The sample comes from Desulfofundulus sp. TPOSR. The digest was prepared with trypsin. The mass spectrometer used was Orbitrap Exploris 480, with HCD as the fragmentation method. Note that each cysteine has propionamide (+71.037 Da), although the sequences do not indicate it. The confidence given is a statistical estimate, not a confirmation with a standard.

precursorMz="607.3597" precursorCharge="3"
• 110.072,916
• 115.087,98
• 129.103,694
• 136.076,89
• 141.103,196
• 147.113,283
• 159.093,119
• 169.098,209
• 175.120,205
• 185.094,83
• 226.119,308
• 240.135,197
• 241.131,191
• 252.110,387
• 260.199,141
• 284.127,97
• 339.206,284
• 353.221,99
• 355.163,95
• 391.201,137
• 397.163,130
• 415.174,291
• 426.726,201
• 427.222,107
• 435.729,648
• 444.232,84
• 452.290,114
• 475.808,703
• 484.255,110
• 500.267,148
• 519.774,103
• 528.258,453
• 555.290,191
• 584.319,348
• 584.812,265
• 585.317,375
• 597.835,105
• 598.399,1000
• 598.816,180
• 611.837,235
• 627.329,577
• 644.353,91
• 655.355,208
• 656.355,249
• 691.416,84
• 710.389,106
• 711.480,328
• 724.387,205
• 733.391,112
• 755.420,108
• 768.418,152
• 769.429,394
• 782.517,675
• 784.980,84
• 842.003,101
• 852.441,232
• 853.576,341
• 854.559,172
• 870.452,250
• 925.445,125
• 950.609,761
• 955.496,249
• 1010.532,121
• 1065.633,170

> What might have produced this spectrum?
HNYLVKDPAALPQIIK
Probability correct: 0.90

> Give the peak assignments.
- 110.072: imm. H
- 129.103: y(1)-18
- 136.076: imm. Y
- 141.103: internal PA-28
- 147.113: y(1)
- 169.098: internal PA
- 226.119: internal PQ
- 240.135: internal PAA
- 252.110: b(2)
- 260.199: y(2)
- 284.127: internal DPA
- 339.206: internal LPQ
- 353.221: internal PAAL
- 355.163: internal DPAA
- 391.201: internal NYL
- 397.163: b(3)-18
- 415.174: b(3)
- 426.726: b(7)-18(2+)
- 435.729: b(7)(2+)
- 452.290: internal LPQI
- 475.808: y(9)(2+)
- 484.255: b(8)(2+)
- 500.267: a(4)
- 519.774: b(9)(2+)
- 528.258: b(4)
- 555.290: b(10)(2+)
- 598.399: y(5)
- 611.837: b(11)(2+)
- 627.329: b(5)
- 711.480: y(6)
- 724.387: b(13)(2+)
- 755.420: b(6)
- 782.517: y(7)
- 784.980: y(14)(2+)
- 842.003: y(15)(2+)
- 852.441: b(7)-18
- 870.452: b(7)
- 950.609: y(9)
- 1065.633: y(10)

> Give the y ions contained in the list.
y1, y2, y5, y6, y7, y9, y10, y14 and y15.

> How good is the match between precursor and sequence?
The calculated m/z equals 607.3525; accordingly, the error equals +11.9 ppm.

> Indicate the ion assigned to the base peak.
m/z 598.399 corresponds to y(5), i.e. the last 5 residues (PQIIK), charge 1+.